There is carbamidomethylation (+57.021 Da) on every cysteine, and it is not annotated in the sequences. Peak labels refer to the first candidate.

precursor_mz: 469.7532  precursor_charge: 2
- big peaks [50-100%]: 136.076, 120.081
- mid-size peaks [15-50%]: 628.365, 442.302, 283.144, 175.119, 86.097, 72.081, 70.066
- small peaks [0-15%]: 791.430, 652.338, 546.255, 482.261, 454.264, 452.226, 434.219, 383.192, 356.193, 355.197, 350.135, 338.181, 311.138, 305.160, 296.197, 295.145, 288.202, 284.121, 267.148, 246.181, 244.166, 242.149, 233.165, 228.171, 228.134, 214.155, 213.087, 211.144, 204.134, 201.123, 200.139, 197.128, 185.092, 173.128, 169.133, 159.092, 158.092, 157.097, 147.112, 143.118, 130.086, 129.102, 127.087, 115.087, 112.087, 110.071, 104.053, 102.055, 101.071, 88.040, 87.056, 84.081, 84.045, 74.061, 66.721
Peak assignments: 147.112 y1+; 246.181 y2+; 442.302 y4+; 628.365 y6+; 791.430 y7+; 311.138 b2+; 129.102 y1-H2O+; 130.086 y1-NH3+; 228.171 y2-H2O+; 283.144 a2+; 169.133 int(PV-CO); 197.128 int(PV); 284.121 int(GEP); 296.197 int(PVV); 350.135 int(YGE); 383.192 int(GEPV); 70.066 imm(P); 72.081 imm(V); 84.045 imm(E-H2O); 84.081 imm(K-NH3); 102.055 imm(E); 120.081 imm(F); 136.076 imm(Y)
Peptide call: FYGEPVVK
Posterior probability: 98%
Runners-up: none
Modifications: none
Mass error: +1.0 ppm
Intensity explained: 67%
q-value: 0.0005
Precursor neutral mass: 937.492 Da

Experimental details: The sample comes from Mus musculus. Experimental condition: genotype: wild type. Enzymatic digestion was performed using trypsin. Spectra were recorded on Q Exactive Plus using HCD fragmentation.